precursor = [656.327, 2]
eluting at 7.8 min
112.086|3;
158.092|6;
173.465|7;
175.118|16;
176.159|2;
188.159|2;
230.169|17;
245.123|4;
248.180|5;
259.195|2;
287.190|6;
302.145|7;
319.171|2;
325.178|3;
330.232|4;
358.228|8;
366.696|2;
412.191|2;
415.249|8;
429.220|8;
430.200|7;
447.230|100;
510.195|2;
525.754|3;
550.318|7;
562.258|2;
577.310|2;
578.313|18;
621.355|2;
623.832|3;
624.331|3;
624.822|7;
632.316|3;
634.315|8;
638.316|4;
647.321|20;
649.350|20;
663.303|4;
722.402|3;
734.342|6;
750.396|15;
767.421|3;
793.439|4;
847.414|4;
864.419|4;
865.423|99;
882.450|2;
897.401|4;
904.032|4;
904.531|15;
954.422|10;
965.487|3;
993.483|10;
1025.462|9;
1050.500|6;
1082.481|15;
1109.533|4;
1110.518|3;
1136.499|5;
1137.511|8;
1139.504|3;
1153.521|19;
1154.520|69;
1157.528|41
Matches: {"(tmt)-GAGYATDQGSR": 0.99}
Calculated monoisotopic mass: 1310.6418 Da | Matched intensity: 63% | Bond coverage: 10 of 10 | Protein's organism: Chaetomium thermophilum | Measured neutral mass: 1310.639 Da | Order not shown by the fragments: none
Marked peaks:
112.086|3 (immonium R-NH3);
158.092|6 (y1-NH3);
173.465|7 (?);
175.118|16 (y1);
176.159|2 (?);
188.159|2 (?);
230.169|17 (intact tag);
245.123|4 (y2-NH3);
248.180|5 (?);
259.195|2 (a1);
287.190|6 (b1);
302.145|7 (y3-NH3);
319.171|2 (y3);
325.178|3 (?);
330.232|4 (a2);
358.228|8 (b2);
366.696|2 (?);
412.191|2 (?);
415.249|8 (b3);
429.220|8 (y4-H2O);
430.200|7 (y4-NH3);
447.230|100 (y4);
510.195|2 (?);
525.754|3 (?);
550.318|7 (a4);
562.258|2 (y5);
577.310|2 (?);
578.313|18 (b4);
621.355|2 (a5);
623.832|3 (?);
624.331|3 (?);
624.822|7 (?);
632.316|3 (?);
634.315|8 (?);
638.316|4 (?);
647.321|20 (precursor-H2O++);
649.350|20 (b5);
663.303|4 (y6);
722.402|3 (a6);
734.342|6 (y7);
750.396|15 (b6);
767.421|3 (?);
793.439|4 (?);
847.414|4 (b7-H2O);
864.419|4 (?);
865.423|99 (b7);
882.450|2 (?);
897.401|4 (y8);
904.032|4 (?);
904.531|15 (?);
954.422|10 (y9);
965.487|3 (a8);
993.483|10 (b8);
1025.462|9 (y10);
1050.500|6 (b9);
1082.481|15 (?);
1109.533|4 (?);
1110.518|3 (?);
1136.499|5 (?);
1137.511|8 (?);
1139.504|3 (?);
1153.521|19 (?);
1154.520|69 (?);
1157.528|41 (?)

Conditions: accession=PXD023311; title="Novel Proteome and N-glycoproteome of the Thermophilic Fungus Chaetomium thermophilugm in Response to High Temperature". The sample is from Thermochaetoides thermophila. Sample conditions: strain: CGMCC 3.17990; material: mycelium; medium: CCM medium; time: 3 days growth; temperature: 30, 50 and 55 °C mixed in one TMT set; fraction: 9. Proteins were proteolysed with trypsin. Spectra from Q Exactive Plus, fragmentation method HCD.